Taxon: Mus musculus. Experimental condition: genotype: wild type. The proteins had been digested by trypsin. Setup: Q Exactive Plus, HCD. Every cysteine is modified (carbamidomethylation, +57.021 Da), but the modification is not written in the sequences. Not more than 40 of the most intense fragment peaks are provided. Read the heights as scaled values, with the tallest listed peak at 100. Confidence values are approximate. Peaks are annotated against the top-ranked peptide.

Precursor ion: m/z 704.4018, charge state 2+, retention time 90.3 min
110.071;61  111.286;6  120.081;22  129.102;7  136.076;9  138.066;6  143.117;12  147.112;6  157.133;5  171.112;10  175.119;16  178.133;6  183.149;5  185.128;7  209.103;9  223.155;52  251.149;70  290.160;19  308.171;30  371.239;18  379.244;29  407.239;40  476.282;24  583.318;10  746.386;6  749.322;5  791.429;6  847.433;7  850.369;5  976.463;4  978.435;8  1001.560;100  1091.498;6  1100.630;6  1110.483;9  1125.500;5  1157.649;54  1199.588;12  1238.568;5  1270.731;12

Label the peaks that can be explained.
- 175.119: y1 +R
- 476.282: y4 +STL
- 791.429: y7 +VTD
- 1001.560: y9 +PI
- 1100.630: y10 +V
- 1157.649: y11 +G
- 1270.731: y12 +L
- 251.149: b2 +HL
- 308.171: b3 +G
- 407.239: b4 +V
- 371.239: y3-18
- 290.160: b3-18
- 223.155: a2
- 379.244: a4
- 143.117: internal LG-28
- 171.112: internal LG
- 110.071: H immonium

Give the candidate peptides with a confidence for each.
HLGVPIVTDSTLR
Assignment confidence: 99%

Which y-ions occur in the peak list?
y1, y4, y7, y9, y10, y11 and y12.

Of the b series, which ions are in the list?
b2, b3 and b4.

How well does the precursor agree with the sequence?
+0.6 ppm, based on a calculated m/z of 704.4014.

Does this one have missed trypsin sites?
Count: 0.